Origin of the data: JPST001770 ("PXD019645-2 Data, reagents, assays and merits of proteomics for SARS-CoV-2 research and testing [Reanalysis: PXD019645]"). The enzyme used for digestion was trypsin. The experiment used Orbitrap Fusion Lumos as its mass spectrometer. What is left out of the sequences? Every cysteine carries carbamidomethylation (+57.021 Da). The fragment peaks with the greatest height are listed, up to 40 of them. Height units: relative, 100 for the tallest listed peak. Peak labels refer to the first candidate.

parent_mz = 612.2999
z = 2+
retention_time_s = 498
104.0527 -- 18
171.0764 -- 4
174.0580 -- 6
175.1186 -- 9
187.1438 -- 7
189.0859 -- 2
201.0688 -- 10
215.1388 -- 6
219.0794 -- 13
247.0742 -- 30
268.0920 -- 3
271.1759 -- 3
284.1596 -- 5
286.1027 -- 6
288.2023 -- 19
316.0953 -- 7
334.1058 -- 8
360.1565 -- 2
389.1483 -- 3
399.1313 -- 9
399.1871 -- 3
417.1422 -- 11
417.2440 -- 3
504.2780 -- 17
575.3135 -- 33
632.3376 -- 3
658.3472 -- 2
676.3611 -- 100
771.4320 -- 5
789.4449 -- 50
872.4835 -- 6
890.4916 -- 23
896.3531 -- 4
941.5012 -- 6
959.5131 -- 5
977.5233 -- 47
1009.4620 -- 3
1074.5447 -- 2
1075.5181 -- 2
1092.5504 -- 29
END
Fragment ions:
175.1186,y1
288.2023,y2
417.2440,y3
504.2780,y4
575.3135,y5
676.3611,y6
789.4449,y7
890.4916,y8
977.5233,y9
1092.5504,y10
247.0742,b2
334.1058,b3
271.1759,y2-NH3
658.3472,y6-H2O
771.4320,y7-H2O
872.4835,y8-H2O
959.5131,y9-H2O
1074.5447,y10-H2O
1075.5181,y10-NH3
316.0953,b3-H2O
417.1422,b4-H2O
219.0794,a2
171.0764,int. ST-H2O
187.1438,int. TL-CO
189.0859,int. ST
215.1388,int. TL
104.0527,imm. M
Best candidate: MDSTLTASEIR
How sure: confident
PTMs: none | Molecular formula: C49H86N14O20S | Calculated mass: 1222.5864 Da | Error: -0.9 ppm | Residues whose order the peaks leave open: none